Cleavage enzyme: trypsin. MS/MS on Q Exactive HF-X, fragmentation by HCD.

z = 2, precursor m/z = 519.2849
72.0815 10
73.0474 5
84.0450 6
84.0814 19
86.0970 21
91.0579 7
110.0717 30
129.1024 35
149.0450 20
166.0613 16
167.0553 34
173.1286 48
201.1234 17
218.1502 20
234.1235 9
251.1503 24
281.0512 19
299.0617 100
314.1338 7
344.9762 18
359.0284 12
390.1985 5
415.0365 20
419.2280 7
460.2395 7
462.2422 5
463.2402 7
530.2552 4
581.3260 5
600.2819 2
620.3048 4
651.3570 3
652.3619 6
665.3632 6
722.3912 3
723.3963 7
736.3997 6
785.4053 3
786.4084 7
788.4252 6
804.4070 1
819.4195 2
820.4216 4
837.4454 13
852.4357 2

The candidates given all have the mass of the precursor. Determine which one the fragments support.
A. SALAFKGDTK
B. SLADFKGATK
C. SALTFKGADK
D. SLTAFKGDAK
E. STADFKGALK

Selected: D, SLTAFKGDAK. The matched b and y ions number 0 for A, 3 for B, 2 for C, 8 for D and 0 for E.

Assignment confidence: 0.99
Assignments:
imm K-NH3 84.08
imm L/I 86.10
y1-H2O 129.10
a2 173.13
b2 201.12
y2 218.15
y4 390.20
y8²⁺ 419.23
y6 665.36
y7 736.40
b8 820.42
y8 837.45